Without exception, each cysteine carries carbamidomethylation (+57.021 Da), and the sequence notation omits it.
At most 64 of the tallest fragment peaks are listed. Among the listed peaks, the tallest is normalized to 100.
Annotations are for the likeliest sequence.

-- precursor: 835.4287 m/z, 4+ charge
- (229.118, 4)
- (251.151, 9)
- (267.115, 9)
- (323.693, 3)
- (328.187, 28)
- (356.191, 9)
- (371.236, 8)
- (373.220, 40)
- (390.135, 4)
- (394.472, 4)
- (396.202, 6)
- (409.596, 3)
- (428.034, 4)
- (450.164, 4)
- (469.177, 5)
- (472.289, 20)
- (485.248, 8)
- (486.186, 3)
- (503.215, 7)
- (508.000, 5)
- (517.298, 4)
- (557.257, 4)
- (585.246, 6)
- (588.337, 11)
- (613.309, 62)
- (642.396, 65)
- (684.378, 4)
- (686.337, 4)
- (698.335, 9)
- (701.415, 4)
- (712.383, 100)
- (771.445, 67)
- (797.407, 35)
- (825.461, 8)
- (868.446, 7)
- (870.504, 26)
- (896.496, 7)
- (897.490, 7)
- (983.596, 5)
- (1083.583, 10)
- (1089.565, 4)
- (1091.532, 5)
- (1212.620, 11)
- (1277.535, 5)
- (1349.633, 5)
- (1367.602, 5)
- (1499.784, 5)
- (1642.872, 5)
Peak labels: 771.45 (y7), 642.40 (y6), 373.22 (y3), 328.19 (b3), 870.50 (y8), 472.29 (y4), 356.19 (y3-NH3), 503.22 (int(LMEE)), 983.60 (y9), 390.14 (int(MEE))
What it could be:
- DVLMEEIIANYHANTQDAEVVLVEGLVPTR | 0.60
- anything else | 0.40

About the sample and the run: Peptides were generated by digestion with trypsin.